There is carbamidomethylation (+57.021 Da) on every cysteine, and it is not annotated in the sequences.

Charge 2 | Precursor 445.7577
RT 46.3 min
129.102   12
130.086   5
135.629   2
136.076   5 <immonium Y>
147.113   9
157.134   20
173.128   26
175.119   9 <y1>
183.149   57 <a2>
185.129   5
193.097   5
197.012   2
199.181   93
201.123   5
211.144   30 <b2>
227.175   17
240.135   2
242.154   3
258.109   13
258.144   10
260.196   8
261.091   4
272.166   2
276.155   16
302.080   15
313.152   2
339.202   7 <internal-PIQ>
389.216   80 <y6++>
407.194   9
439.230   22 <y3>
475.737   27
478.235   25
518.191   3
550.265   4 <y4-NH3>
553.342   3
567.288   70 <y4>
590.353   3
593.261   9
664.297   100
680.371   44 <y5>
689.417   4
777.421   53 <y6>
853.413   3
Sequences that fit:
#1 IPIQYTR: 0.98
Modified residues: none
Formula: C41H67N11O11
Bond coverage: 5 of 6
Residues whose order the peaks leave open: Y5-T6
Another precursor seems to contribute: LIADAMEK, 2+, precursor 445.74. Ions: 147.113 y1; 227.175 b2; 276.155 y2; 407.194 y3; 478.235 y4; 593.261 y5; 664.297 y6

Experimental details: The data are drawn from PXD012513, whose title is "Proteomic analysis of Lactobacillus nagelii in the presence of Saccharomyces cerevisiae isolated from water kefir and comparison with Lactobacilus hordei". Conditions of this sample: organism: Liquorilactobacillus hordei; strain: TMW 1.1822; material: whole culture cells; treatment: none (single culture); time: 10 hour; medium: water kefir medium. The digest was prepared with trypsin. Run on Q Exactive HF, fragmented with HCD.